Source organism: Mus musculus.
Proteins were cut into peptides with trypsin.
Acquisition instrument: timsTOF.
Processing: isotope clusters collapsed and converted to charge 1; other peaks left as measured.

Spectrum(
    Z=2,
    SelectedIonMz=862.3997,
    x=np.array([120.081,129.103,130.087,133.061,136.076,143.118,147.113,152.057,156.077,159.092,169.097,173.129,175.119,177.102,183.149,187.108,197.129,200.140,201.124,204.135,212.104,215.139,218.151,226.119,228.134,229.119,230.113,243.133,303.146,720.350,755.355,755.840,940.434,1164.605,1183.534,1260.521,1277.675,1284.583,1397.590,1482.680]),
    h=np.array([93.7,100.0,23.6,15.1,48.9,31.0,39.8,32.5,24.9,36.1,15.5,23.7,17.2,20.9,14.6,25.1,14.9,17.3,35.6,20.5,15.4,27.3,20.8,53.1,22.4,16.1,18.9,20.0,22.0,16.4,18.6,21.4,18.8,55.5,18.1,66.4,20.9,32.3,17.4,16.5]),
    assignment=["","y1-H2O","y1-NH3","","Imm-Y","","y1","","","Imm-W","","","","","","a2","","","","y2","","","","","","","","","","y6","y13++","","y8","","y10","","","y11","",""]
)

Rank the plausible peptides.
  DVPQTGWGYWGSWGK 99%